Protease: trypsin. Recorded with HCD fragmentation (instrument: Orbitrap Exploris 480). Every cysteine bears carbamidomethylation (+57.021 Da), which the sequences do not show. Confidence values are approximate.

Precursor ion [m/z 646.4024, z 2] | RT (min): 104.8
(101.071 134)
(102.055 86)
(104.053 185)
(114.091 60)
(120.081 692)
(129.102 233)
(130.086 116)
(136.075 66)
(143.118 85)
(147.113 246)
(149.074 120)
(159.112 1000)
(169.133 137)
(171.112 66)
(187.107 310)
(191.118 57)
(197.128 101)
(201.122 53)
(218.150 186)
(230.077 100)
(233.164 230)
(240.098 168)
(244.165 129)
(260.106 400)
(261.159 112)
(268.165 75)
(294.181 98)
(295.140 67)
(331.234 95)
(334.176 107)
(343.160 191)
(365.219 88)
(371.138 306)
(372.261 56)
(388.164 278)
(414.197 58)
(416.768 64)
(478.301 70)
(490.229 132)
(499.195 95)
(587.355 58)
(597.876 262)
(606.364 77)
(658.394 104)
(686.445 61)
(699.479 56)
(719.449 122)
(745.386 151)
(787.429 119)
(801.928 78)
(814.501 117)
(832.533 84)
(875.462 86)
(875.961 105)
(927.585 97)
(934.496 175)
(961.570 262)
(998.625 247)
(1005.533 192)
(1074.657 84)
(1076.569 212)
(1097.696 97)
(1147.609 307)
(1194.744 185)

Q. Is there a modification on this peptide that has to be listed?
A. Modifications to report: none.

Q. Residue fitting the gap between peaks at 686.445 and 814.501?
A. They sit 128.056 apart, and that matches glutamine (Q) (residue mass 128.059).

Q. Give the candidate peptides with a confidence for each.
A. PPVAIQLLELAK (99%)

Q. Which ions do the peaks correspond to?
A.
immonium Q	101.071
immonium E	102.055
y1-H2O	129.102
y1-NH3	130.086
y1	147.113
y2-NH3	201.122
y2	218.150
internal PVA	268.165
b3	294.181
y3	331.234
b4	365.219
b5	478.301
y11++	597.876
b6	606.364
y6	686.445
b7	719.449
y7	814.501
b8	832.533
y8	927.585
b9	961.570
y9	998.625
b10	1074.657
y10	1097.696
y11	1194.744

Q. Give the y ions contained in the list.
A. y1, y2, y3, y6, y7, y8, y9, y10 and y11.

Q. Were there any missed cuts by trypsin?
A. The peptide contains none.

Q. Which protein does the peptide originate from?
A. Large ribosomal subunit protein uL11 (rplK, A0A3E4L209, Bacteroides intestinalis), residues 73 to 84.

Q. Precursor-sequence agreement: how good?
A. Compared with the calculated m/z (646.4028), the error amounts to -0.7 ppm.